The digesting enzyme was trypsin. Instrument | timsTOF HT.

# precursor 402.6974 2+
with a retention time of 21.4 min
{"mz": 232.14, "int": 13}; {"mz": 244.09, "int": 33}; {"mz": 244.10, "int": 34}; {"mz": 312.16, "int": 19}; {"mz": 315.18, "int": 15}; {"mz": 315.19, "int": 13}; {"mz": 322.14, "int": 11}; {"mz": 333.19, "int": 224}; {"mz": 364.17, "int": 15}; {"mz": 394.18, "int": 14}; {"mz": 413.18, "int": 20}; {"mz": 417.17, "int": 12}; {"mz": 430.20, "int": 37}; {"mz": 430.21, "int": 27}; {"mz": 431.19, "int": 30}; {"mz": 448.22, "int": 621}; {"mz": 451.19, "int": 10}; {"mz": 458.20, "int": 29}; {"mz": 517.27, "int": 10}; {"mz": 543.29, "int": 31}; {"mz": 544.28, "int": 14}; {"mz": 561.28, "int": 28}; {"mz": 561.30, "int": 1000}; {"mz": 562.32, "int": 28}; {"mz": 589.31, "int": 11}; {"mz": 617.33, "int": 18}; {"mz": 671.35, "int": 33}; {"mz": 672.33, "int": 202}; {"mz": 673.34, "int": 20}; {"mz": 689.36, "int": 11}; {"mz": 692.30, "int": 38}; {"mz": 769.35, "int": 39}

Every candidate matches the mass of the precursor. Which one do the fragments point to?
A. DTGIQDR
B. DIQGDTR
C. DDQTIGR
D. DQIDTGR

Answer D: DQIDTGR. Matched b and y ions stand at 1 for A, 2 for B, 2 for C and 6 for D.

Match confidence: high
Peak identities: 232.14: y(2), 244.09: b(2), 315.18: y(3)-H2O, 333.19: y(3), 394.18: prec-NH3^2, 430.20: y(4)-H2O, 431.19: y(4)-NH3, 448.22: y(4), 543.29: y(5)-H2O, 544.28: y(5)-NH3, 561.30: y(5), 671.35: y(6)-H2O, 672.33: y(6)-NH3, 689.36: y(6)